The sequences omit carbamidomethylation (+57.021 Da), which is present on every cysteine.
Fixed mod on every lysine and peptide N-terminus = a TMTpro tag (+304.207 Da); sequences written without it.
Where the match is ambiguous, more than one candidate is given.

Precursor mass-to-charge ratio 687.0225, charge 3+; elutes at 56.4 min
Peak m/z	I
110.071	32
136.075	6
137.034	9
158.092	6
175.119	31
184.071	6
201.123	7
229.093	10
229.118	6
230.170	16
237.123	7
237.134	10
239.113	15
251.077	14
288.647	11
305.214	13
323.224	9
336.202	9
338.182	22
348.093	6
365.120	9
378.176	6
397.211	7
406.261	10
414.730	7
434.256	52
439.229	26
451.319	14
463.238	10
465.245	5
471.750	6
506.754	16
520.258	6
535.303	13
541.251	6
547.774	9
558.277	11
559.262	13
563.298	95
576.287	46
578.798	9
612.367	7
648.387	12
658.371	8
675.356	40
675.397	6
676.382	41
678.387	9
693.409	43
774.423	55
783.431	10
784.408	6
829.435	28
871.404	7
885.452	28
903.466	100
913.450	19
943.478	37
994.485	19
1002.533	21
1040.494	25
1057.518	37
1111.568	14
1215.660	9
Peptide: EEIH(ox)NNVEVVHTYR
Reliability: good, 90%
Modifications: oxidation on H4; Formula: C83[13C]7H140N24[15N]2O29; Calculated mass: 2058.0455 Da; Precursor error: +0.1 ppm; Cleavages seen: 13 of 13; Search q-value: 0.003; Observed mass: 2058.046 Da; Order taken from the database: none
Identified fragments:
imm(H) 110.071
imm(Y) 136.075
y1-NH3 158.092
y1 175.119
int(VE-CO) 201.123
int(NN) 229.093
int(VE) 229.118
int(VH) 237.134
int(HT) 239.113
y4²⁺ 288.647
tag ion 305.214
int(VVH) 336.202
y2 338.182
a1 406.261
b1 434.256
y3 439.229
b5-H2O²⁺ 463.238
int(EVVH) 465.245
b6-H2O²⁺ 520.258
a2 535.303
y4-H2O 558.277
y4-NH3 559.262
b2 563.298
y4 576.287
b7²⁺ 578.798
a3 648.387
b3-H2O 658.371
y5 675.356
b3 676.382
y6 774.423
b4 829.435
y7-H2O 885.452
y7 903.466
b5 943.478
y8 1002.533
b6-NH3 1040.494
b6 1057.518

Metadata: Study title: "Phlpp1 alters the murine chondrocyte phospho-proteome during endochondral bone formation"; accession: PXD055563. The material is from Mus musculus. Recorded for this sample: material: chondrocytes; extract: total protein (unenriched); fraction: 12. Proteolysis was carried out with trypsin. Mass spectrometer: Orbitrap Fusion Lumos.